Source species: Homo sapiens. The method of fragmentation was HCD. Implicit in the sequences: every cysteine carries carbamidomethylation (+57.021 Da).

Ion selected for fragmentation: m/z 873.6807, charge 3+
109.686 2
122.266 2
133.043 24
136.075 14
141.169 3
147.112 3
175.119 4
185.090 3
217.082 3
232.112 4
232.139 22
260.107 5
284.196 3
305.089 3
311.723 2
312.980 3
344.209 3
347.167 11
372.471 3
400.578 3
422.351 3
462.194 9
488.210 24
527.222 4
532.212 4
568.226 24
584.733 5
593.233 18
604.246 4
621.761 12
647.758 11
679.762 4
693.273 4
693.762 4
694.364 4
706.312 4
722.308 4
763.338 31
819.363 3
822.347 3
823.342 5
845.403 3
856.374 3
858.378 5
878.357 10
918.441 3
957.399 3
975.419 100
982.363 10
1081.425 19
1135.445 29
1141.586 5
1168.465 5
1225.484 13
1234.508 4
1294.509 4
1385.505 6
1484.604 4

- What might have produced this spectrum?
  AGYYHTECVSGCVCPDGLMDDGR [0.99]

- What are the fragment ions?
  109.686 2 unassigned
122.266 2 unassigned
133.043 24 immonium C(cam)
136.075 14 immonium Y
141.169 3 unassigned
147.112 3 unassigned
175.119 4 y1
185.090 3 unassigned
217.082 3 unassigned
232.112 4 int. CV-CO
232.139 22 y2
260.107 5 int. CV
284.196 3 unassigned
305.089 3 int. SGC
311.723 2 unassigned
312.980 3 unassigned
344.209 3 unassigned
347.167 11 y3
372.471 3 unassigned
400.578 3 unassigned
422.351 3 unassigned
462.194 9 y4
488.210 24 y9²⁺
527.222 4 unassigned
532.212 4 b9-H2O²⁺
568.226 24 y10²⁺
584.733 5 b10²⁺
593.233 18 y5
604.246 4 b11-H2O²⁺
621.761 12 unassigned
647.758 11 unassigned
679.762 4 unassigned
693.273 4 b12²⁺
693.762 4 unassigned
694.364 4 unassigned
706.312 4 y6
722.308 4 unassigned
763.338 31 y7
819.363 3 unassigned
822.347 3 b7
823.342 5 unassigned
845.403 3 unassigned
856.374 3 unassigned
858.378 5 unassigned
878.357 10 y8
918.441 3 unassigned
957.399 3 y9-H2O
975.419 100 y9
982.363 10 b8
1081.425 19 b9
1135.445 29 y10
1141.586 5 unassigned
1168.465 5 b10
1225.484 13 b11
1234.508 4 y11
1294.509 4 unassigned
1385.505 6 b12
1484.604 4 b13

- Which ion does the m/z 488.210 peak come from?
  m/z 488.210 corresponds to y9²⁺, i.e. the last 9 residues (PDGLMDDGR), charge 2+.